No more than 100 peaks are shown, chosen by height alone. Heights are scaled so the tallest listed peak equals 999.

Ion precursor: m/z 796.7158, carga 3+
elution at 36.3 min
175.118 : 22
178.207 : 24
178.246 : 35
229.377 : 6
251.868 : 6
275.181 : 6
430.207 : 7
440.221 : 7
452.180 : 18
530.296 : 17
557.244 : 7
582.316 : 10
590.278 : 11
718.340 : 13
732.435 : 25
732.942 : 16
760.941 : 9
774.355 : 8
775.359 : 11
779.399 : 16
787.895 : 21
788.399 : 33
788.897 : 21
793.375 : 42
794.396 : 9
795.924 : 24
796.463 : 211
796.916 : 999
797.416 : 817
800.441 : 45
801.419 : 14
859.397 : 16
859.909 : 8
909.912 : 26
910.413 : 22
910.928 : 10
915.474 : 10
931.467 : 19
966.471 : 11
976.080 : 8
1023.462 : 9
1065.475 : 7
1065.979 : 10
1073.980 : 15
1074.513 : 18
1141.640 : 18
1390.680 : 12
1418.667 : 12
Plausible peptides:
- AGITNLTGYEASGSINVQGEEQK with a sodium ion in place of a proton (+21.982 Da); the site is not settled: low
Measured neutral mass: 2387.126 Da
Annotated peaks:
909.91 → y17++
910.41 → y17++ M+1
931.47 → y8
859.40 → y16++
1073.98 → y20++
718.34 → y6
590.28 → y5
966.47 → y18++
1065.98 → y20-NH3++ M+1
1023.46 → y19++
440.22 → b5-NH3
1065.48 → y20-NH3++

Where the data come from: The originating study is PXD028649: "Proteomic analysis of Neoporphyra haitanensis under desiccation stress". Source species: Pyropia haitanensis. Sample conditions: material: thalli; treatment: desiccation to 5% relative water content. Protein digestion was performed with trypsin. Instrument: Orbitrap Fusion Lumos; fragmentation: HCD.